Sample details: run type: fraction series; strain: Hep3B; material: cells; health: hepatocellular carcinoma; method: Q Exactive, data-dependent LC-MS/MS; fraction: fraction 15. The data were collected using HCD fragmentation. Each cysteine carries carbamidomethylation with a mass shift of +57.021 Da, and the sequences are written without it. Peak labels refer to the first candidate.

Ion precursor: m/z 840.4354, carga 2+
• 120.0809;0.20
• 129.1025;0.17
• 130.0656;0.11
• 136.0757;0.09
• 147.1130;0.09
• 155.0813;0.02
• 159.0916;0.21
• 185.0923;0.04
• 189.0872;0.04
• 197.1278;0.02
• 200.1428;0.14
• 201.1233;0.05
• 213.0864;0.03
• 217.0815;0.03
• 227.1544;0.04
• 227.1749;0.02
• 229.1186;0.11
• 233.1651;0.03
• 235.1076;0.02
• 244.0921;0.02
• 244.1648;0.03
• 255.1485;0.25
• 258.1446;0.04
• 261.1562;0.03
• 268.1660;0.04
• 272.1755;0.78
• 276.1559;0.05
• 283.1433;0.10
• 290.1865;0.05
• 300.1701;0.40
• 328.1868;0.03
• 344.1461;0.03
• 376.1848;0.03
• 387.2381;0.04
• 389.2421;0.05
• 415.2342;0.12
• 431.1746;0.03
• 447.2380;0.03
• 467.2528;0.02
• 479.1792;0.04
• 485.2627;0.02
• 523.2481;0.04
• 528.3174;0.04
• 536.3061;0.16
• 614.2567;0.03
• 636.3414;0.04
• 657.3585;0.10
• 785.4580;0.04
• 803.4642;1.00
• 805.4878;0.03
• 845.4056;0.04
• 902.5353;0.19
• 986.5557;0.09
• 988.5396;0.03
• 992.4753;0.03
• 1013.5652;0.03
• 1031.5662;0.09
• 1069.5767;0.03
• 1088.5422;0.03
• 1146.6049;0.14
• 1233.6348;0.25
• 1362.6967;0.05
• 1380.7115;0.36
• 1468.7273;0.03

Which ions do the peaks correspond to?
147.1130 (y1); 276.1559 (y2); 389.2421 (y3); 536.3061 (y4); 803.4642 (y7); 902.5353 (y8); 1031.5662 (y9); 1146.6049 (y10); 1233.6348 (y11); 1380.7115 (y12); 300.1701 (b2); 447.2380 (b3); 129.1025 (y1-H2O); 258.1446 (y2-H2O); 785.4580 (y7-H2O); 1013.5652 (y9-H2O); 1362.6967 (y12-H2O); 272.1755 (a2); 155.0813 (internal PG); 197.1278 (internal VP); 201.1233 (internal EV-CO); 229.1186 (internal EV); 235.1076 (internal FS); 268.1660 (internal PGL); 344.1461 (internal DEV); 415.2342 (internal PGLF); 431.1746 (internal SDEV); 479.1792 (internal FSDE); 528.3174 (internal PGLFI); 657.3585 (internal PGLFIE); 120.0809 (immonium F); 159.0916 (immonium W)

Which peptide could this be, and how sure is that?
  WLFSDEVPGLFIEK (very strong, 99%)

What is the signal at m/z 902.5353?
m/z 902.5353: y8, the last 8 residues (VPGLFIEK), charge 1+.

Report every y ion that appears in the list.
y1, y2, y3, y4, y7, y8, y9, y10, y11 and y12.